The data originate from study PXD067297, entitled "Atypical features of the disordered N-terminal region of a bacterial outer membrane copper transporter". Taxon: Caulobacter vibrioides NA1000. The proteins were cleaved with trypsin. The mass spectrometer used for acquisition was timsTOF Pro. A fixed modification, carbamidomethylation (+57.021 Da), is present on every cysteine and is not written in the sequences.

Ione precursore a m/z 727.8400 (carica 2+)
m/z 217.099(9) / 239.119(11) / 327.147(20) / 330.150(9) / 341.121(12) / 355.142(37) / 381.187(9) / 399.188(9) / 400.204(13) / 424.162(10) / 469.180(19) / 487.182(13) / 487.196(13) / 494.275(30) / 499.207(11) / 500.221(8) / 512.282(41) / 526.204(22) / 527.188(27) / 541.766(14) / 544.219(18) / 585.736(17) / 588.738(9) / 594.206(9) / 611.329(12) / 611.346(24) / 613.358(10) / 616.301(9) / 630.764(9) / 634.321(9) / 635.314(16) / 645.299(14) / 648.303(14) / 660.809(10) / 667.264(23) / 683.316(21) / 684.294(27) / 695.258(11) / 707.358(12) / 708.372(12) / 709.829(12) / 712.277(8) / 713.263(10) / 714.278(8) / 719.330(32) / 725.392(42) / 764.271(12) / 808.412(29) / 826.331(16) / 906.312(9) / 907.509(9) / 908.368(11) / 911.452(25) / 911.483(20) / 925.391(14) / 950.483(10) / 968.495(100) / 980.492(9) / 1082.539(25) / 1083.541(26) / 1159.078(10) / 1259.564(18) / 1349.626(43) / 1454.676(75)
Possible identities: {"EGWNGWNVLHTAA": "very high"}
PTMs: none
Explained intensity: 56%
Neutral mass: 1453.665 Da
Specificity: one end was not made by the enzyme
Explained peaks:
ion	m/z
y9	968.495
parent	1454.676
y7	725.392
y5	512.282
b3-H2O	355.142
parent-NH3²⁺	719.330
y5-H2O	494.275
b5-NH3	527.188
y10 M+1	1083.541
y10	1082.539
y6	611.346
b5-H2O	526.204
b12²⁺	683.316
y8	911.483
b4-H2O	469.180
b5	544.219
b7-H2O	826.331
b8-H2O	925.391
y10²⁺	541.766
b4	487.196
y7-NH3	708.372
b6-NH3	713.263
y9-H2O	950.483
y4-H2O	381.187
b6-H2O	712.277